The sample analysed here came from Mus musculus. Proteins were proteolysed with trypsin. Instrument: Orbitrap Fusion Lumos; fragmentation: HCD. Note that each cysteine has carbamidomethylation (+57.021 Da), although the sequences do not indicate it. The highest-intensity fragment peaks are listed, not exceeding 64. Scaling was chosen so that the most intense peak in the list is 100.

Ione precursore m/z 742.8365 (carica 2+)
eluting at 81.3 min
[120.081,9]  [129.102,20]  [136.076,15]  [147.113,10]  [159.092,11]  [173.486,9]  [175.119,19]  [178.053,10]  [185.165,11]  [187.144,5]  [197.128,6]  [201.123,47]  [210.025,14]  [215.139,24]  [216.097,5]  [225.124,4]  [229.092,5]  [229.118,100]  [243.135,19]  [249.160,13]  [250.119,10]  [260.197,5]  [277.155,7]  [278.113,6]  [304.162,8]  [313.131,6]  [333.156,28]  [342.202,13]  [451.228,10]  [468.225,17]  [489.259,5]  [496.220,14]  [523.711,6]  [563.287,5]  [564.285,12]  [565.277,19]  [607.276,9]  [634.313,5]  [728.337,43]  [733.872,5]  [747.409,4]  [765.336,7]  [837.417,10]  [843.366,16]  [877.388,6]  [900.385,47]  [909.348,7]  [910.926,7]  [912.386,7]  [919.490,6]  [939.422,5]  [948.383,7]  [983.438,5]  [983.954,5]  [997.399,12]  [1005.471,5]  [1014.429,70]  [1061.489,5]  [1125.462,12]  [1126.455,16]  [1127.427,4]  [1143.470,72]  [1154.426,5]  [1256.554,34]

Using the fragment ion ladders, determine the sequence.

Precursor neutral mass is 1483.658 Da (m/z 742.8365, charge state 2+).

y ions: C-terminus first, starting mass water plus a proton (19.018):
y1 175.119: +156.101 = R
y2 304.162: +129.043 = E
y3 451.228: +147.066 = F
y4 565.277: +114.049 = N
y5 728.337: +163.060 = Y
y6 843.366: +115.029 = D
y7 900.385: +57.019 = G
y8 1014.429: +114.044 = N
y9 1143.470: +129.041 = E
y10 1256.554: +113.084 = L/I
Step from the last y ion to MH+: 228.11 = a gap consistent with D + L/I, or E + V, or M + P

The b ladder begins at 1.007 (a proton) and is read from the N-terminus:
b2 229.118: +228.111 = a gap consistent with D + L/I, or E + V, or M + P
b3 342.202: +113.084 = L/I

Reading, N- to C-terminus: [228.111 Da]LENGDYNFER (unresolved stretches are given as masses). Leu and Ile weigh the same, so both are written L.

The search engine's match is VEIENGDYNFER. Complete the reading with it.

Gap 228.111 -> VE (228.111)
The whole peptide comes to 1483.658 Da, against 1483.658 measured.

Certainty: 0.99
Fragment annotation: {"120.081": "immonium F", "136.076": "immonium Y", "175.119": "y1", "201.123": "a2", "215.139": "int. EI-CO", "225.124": "int. EI-H2O", "229.118": "b2", "243.135": "int. EI", "250.119": "int. YN-CO", "278.113": "int. YN", "304.162": "y2", "342.202": "b3", "451.228": "y3", "565.277": "y4", "728.337": "y5", "843.366": "y6", "900.385": "y7", "997.399": "y8-NH3", "1014.429": "y8", "1125.462": "y9-H2O", "1126.455": "y9-H2O M+1", "1143.470": "y9", "1256.554": "y10"}